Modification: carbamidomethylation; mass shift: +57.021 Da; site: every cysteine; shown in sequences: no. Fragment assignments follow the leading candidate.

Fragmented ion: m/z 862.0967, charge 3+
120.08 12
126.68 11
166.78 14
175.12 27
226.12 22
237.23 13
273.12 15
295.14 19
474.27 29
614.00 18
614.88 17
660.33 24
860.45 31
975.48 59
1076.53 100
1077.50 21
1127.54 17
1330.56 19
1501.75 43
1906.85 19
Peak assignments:
m/z 1076.53: y10
m/z 975.48: y9
m/z 1501.75: y15
m/z 860.45: y8
m/z 474.27: y4
m/z 175.12: y1
m/z 660.33: y6
m/z 226.12: internal GAP
m/z 1127.54: y24-NH3++
m/z 273.12: y2-NH3
Peptide: LAEEAAAELGGAPGASLTDSLADLADR
Estimated probability: 90%
Next best: -
Mods: none
Elemental formula: C108H178N30O43
Share of listed intensity explained: 69%
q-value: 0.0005
Taxon: Trichoplusia ni
Observed mass: 2583.268 Da

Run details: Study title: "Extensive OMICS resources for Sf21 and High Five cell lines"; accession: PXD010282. Species in the dataset: Spodoptera frugiperda and Trichoplusia ni. Experimental condition: strain: High Five; material: cells; extract: tryptic peptides, high pH reversed-phase prefractionated; method: MaxQuant Andromeda peak list, HCD FTMS. The peptides come from proteins digested with trypsin. Fragment m/z values are singly charged equivalents where a charge could be assigned, and as recorded otherwise.